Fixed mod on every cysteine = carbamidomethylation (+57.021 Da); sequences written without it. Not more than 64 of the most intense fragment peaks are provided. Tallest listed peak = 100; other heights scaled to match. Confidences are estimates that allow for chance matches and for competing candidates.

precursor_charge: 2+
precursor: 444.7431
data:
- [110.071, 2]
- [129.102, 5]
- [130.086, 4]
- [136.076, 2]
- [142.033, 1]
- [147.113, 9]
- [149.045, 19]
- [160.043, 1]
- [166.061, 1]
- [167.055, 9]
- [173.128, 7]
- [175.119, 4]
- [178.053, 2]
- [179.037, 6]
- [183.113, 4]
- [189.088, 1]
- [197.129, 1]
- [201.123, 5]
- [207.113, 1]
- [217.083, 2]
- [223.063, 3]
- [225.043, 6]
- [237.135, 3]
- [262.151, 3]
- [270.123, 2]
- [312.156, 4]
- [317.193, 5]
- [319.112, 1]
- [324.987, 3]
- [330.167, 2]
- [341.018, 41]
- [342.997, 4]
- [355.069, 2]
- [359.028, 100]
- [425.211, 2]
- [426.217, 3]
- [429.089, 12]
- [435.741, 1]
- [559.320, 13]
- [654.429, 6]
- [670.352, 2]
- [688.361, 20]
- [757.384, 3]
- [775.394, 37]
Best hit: ISELEAAR, secure
Molecular formula: C37H65N11O14 | Calculated monoisotopic mass: 887.4712 Da | Bond coverage: 5 of 7 | Species: Homo sapiens | Neutral mass: 887.472 Da
Annotation: 173.128 [a2], 175.119 [y1], 183.113 [b2-H2O], 201.123 [b2], 312.156 [b3-H2O], 317.193 [y3], 330.167 [b3], 435.741 [p-H2O++], 559.320 [y5], 670.352 [y6-H2O], 688.361 [y6], 757.384 [y7-H2O], 775.394 [y7]

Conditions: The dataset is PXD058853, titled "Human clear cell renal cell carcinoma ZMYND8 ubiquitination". The biological material was derived from Homo sapiens. Sample conditions: strain: HEK293T; material: cell lysate immunoprecipitate; genotype: overexpression of tagged ZMYND8, ubiquitin and SPOP. Digestion protease: trypsin. Mass spectrometer: LTQ Orbitrap Elite. Processing: isotope clusters collapsed and converted to charge 1; other peaks left as measured.